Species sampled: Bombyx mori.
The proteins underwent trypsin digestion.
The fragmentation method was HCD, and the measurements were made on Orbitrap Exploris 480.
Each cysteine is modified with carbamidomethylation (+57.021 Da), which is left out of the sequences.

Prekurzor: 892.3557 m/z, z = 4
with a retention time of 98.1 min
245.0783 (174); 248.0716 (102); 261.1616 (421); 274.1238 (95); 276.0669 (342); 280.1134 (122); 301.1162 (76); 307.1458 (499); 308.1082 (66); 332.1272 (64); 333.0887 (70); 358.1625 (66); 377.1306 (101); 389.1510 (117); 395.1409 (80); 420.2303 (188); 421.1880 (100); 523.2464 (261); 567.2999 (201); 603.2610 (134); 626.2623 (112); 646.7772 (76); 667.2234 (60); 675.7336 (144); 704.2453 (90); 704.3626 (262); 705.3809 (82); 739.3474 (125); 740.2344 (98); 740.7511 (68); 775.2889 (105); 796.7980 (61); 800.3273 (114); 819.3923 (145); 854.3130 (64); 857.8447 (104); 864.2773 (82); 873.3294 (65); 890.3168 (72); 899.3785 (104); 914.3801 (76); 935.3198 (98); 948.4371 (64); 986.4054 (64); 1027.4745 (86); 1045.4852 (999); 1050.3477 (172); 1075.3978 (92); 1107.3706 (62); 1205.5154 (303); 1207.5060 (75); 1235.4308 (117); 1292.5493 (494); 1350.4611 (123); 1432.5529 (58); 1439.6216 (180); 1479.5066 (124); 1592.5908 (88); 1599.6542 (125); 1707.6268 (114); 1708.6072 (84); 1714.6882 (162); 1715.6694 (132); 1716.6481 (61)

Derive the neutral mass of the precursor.
That works out to 3565.394 Da: (m/z − 1.00728) × 4.

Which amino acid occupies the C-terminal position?
That is lysine (K).

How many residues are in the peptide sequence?
Length: 29 residues.

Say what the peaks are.
307.1458: y2 +CK
420.2303: y3 +L
567.2999: y4 +F
704.3626: y5 +H
819.3923: y6 +D
948.4371: y7 +E
1045.4852: y8 +P
523.2464: y8^2
1205.5154: y9 +C
603.2610: y9^2
1292.5493: y10 +S
646.7772: y10^2
1439.6216: y11 +F
1599.6542: y12 +C
800.3273: y12^2
1714.6882: y13 +D
857.8447: y13^2
914.3801: y14^2 +L
261.1616: b2 +FL
421.1880: b3 +C
1027.4745: y8-H2O
1592.5908: b14-H2O
796.7980: b14-H2O^2
245.0783: int DE
248.0716: int SC
274.1238: int LC
276.0669: int CD
280.1134: int CF-CO
301.1162: int DGQ
308.1082: int CF
333.0887: int CDG
358.1625: int DEL
377.1306: int CFS-H2O
389.1510: int LCD
395.1409: int CFS
626.2623: int PEDHF
739.3474: int PEDHFL

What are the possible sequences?
FLCDGSFHCADGQDELDCFSCPEDHFLCK
Confidence in the match: confident